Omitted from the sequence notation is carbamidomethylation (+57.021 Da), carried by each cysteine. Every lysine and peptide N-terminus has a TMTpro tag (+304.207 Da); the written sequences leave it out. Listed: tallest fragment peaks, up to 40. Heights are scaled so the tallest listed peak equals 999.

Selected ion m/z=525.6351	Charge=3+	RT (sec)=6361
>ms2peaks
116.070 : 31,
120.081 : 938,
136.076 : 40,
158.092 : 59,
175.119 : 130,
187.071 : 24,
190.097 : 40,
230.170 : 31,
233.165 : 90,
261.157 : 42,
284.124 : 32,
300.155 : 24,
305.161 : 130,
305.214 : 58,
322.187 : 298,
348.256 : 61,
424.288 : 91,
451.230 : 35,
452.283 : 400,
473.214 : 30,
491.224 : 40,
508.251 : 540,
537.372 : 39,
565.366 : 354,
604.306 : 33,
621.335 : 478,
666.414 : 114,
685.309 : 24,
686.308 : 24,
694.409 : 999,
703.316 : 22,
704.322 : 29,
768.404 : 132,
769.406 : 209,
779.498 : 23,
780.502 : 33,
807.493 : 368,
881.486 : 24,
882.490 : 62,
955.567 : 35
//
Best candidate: FLELFLGEFR
Est. probability: 0.99
Other possibilities: nothing close
Mods: only the fixed ones | Molecular formula: C71[13C]7H116N14[15N]2O18 | Intensity explained: 89% | Bonds covered: 9 of 9 | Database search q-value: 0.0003 | Precursor neutral mass: 1573.883 Da | Residues whose order the peaks leave open: none
Ion assignments: immonium F at 120.08 | y1-NH3 at 158.09 | y1 at 175.12 | internal GE at 187.07 | internal LF-CO at 233.17 | internal LF at 261.16 | internal LGE at 300.16 | y2-NH3 at 305.16 | cleaved tag at 305.21 | y2 at 322.19 | a1 at 424.29 | y3 at 451.23 | b1 at 452.28 | y4-NH3 at 491.22 | y4 at 508.25 | a2 at 537.37 | b2 at 565.37 | y5-NH3 at 604.31 | y5 at 621.34 | a3 at 666.41 | b3 at 694.41 | y6 at 768.40 | a4 at 779.50 | b4 at 807.49 | y7 at 881.49

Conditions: organism=Rattus norvegicus. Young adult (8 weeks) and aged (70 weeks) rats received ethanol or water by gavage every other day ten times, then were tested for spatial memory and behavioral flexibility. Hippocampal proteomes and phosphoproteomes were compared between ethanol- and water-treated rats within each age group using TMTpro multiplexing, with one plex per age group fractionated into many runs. Enzymatic digestion was performed using trypsin. Instrument for these spectra: Q Exactive HF.